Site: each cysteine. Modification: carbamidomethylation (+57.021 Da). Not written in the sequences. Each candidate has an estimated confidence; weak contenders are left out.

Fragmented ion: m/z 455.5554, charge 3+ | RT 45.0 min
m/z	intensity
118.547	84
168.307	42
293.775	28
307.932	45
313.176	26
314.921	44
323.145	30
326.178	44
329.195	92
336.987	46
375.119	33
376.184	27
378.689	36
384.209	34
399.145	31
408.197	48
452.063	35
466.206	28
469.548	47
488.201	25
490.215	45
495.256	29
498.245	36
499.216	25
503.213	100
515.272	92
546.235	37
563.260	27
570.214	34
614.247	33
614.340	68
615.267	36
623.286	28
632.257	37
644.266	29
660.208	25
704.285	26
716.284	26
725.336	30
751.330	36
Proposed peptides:
1. KDDGSFTVWPGR, probability 0.90
Chemical formula: C61H89N17O19 | Theoretical neutral mass: 1363.6521 Da | Mass error: -5.6 ppm | Intensity explained: 28% | From protein: Complement C3-like (LOC116042833, A0A8C9WYS2) | Location: 1056-1067 | Neutral mass: 1363.644 Da | Order not shown by the fragments: K1-S5, F6-T7, P10-R12
Annotated peaks: 329.195 -> y3, 515.272 -> y4, 614.340 -> y5, 503.213 -> b5, 751.330 -> b7, 498.245 -> y4-NH3, 375.119 -> internal DDGS

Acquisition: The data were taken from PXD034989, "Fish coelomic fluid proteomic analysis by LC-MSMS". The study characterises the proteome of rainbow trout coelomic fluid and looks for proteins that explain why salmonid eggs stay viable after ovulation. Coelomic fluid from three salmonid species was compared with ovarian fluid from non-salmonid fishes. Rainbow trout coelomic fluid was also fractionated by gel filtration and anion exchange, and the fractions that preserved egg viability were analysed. Proteolysis: trypsin. The experiment used timsTOF Pro as its mass spectrometer.